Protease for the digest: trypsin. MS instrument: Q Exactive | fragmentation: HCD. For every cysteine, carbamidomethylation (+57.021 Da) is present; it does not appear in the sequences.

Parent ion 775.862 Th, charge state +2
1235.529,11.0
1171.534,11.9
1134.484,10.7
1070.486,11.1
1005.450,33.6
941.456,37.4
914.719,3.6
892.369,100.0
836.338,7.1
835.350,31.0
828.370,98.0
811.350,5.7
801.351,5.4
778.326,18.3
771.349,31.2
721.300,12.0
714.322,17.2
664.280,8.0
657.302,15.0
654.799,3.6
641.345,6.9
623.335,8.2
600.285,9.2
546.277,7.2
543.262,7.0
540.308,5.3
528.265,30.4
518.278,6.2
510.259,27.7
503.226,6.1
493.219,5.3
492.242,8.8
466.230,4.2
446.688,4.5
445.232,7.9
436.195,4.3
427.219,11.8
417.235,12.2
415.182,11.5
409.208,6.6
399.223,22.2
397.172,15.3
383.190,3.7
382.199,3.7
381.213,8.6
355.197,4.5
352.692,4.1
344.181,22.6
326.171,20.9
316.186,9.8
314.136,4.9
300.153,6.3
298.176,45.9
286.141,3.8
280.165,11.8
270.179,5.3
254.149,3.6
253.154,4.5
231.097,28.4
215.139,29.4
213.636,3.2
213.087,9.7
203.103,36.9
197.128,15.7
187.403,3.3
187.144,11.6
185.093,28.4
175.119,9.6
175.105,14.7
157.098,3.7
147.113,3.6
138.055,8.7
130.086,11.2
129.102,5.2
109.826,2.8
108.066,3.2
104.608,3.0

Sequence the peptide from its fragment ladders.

Precursor record: m/z 775.862 | charge 2+ | neutral mass 1549.709 Da.

The y ions, taken from the C-terminus, build up from water plus a proton (19.018):
y1 175.119: +156.101 = R
y 436.195: +261.076 = a mass that would fit C(+57.02) + T, or M(+15.99) + N
y 493.219: +57.024 = G
y 664.280: +171.061 = a mass that would fit G + N
y 721.300: +57.020 = G
y 778.326: +57.026 = G
y 835.350: +57.024 = G
y 892.369: +57.019 = G
y 1005.450: +113.081 = L/I
y 1134.484: +129.034 = E
y 1235.529: +101.045 = T
MH+ minus the last y ion: 315.19 = a gap that this step does not resolve

Starting from a proton (1.007), the b series reads from the N-terminus:
b2 203.103: +202.096 = a mass that would fit A + M, or T + T
b3 316.186: +113.083 = L/I
b4 417.235: +101.049 = T
b5 546.277: +129.042 = E

Sequence with mass gaps: (202.096 Da)LTELGGGG(171.061 Da)G(261.076 Da)R. Read L as L or I.

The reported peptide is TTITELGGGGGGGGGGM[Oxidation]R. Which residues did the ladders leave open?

Gap 202.096 -> TT (202.095)
Gap 171.061 -> GGG (171.064)
Gap 261.076 -> GGM[Oxidation] (261.078)
The peptide's calculated mass is 1549.715 Da.

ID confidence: confident
Identified fragments: 175.105 = a2, 175.119 = y1, 185.093 = b2-H2O, 187.144 = TI-CO internal, 197.128 = TI-H2O internal, 203.103 = b2, 213.087 = TE-H2O internal, 215.139 = TI internal, 231.097 = TE internal, 298.176 = b3-H2O, 300.153 = ELG internal, 316.186 = b3, 326.171 = ITE-H2O internal, 344.181 = ITE internal, 399.223 = b4-H2O, 417.235 = b4, 436.195 = y4, 445.232 = TITE internal, 446.688 = y12++, 493.219 = y5, 503.226 = y13++, 518.278 = a5, 528.265 = b5-H2O, 543.262 = y7-CH4SO, 546.277 = b5, 600.285 = y8-CH4SO, 641.345 = b6-H2O, 657.302 = y9-CH4SO, 664.280 = y8, 721.300 = y9, 771.349 = y11-CH4SO, 778.326 = y10, 828.370 = y12-CH4SO, 835.350 = y11, 892.369 = y12, 941.456 = y13-CH4SO, 1005.450 = y13, 1134.484 = y14, 1235.529 = y15